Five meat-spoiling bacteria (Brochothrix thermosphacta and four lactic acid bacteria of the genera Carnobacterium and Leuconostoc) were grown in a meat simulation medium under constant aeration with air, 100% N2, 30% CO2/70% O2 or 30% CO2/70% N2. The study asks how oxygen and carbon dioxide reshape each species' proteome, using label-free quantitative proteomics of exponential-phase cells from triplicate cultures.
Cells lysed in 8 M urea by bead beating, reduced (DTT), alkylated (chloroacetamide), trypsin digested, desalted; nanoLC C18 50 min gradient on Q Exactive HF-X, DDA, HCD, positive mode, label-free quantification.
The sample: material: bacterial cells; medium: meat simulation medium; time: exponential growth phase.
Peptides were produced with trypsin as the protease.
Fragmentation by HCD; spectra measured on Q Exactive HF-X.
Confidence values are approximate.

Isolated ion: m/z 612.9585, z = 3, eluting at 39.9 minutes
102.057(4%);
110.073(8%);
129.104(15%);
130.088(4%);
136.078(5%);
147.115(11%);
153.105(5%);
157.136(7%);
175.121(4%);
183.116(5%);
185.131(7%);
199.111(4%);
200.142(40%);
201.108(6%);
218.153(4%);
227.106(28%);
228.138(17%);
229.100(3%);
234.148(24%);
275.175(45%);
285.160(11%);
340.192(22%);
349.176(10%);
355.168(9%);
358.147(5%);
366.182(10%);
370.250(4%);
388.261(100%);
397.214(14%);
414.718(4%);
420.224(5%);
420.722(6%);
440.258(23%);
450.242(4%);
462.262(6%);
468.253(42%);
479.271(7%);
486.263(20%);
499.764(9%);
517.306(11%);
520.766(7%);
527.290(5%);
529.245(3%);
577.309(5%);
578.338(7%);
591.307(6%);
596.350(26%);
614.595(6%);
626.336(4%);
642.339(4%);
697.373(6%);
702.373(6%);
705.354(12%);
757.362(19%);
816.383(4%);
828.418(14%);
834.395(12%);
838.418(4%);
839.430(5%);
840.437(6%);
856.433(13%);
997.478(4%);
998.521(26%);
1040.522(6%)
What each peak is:
ion	m/z
y1 +K	147.115
y2 +S	234.148
y3 +D	349.176
y4 +I	462.262
y5 +E	591.307
y6 +N	705.354
y7 +E	834.395
b3 +IDH	366.182
b4 +L	479.271
b5 +Y	642.339
b6 +D	757.362
b7 +V	856.433
y1-H2O	129.104
y1-NH3	130.088
y7-H2O	816.383
b7-H2O	838.418
E immonium	102.057
H immonium	110.073
Y immonium	136.078
First choice: IDHLYDVM(+15.99)ENEIDSK, probability 99%
Formula: C78H121N19O30S
Theoretical neutral mass: 1835.8247 Da
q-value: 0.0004
Protein match: Septation ring formation regulator EzrA (ezrA, A0AAW8RAJ8)
Measured neutral mass: 1835.854 Da
Likely co-fragmented peptide: NIGIMAHVDAGK, charge 2, m/z 613.33; its peaks: b2 228.138, y3 275.175, b3 285.160, y6 626.336, y7 697.373, y8 828.418, y10 998.521